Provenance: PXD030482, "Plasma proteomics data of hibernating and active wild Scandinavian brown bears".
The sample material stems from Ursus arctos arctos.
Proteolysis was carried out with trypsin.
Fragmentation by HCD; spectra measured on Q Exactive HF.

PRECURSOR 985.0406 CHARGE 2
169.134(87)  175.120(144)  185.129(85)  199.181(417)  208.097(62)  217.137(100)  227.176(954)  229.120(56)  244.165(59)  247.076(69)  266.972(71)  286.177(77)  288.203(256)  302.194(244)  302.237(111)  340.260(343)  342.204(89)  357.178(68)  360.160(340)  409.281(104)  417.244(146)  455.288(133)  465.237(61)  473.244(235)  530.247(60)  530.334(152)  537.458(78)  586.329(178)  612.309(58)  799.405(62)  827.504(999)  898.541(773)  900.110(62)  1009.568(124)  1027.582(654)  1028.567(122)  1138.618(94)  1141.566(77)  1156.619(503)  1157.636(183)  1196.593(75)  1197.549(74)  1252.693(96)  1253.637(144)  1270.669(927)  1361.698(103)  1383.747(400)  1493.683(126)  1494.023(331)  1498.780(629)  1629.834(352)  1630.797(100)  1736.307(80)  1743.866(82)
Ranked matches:
  ILLMDLNEEAPTVLELR - very high
Molecular formula: C87H149N21O28S
Calculated mass: 1968.0602 Da
Mass error: +3.3 ppm
Share of listed intensity explained: 76%
Protein match: Paraoxonase (PON1, A0A452QQ23)
Stretches of unproven order: P11-V13
Peak identities:
* 827.50 = y7
* 227.18 = b2
* 1270.67 = y11
* 898.54 = y8
* 1027.58 = y9
* 1498.78 = y13
* 1156.62 = y10
* 199.18 = a2
* 1383.75 = y12
* 1629.83 = y14
* 340.26 = b3
* 360.16 = internal LMD
* 288.20 = y2
* 473.24 = internal LLMD
* 586.33 = b5
* 530.33 = y4
* 417.24 = y3
* 175.12 = y1
* 1253.64 = y11-17
* 455.29 = internal VLEL
* 1009.57 = y9-18
* 1138.62 = y10-18
* 342.20 = internal VLE
* 247.08 = internal MD
* 357.18 = internal LNE
* 229.12 = internal DL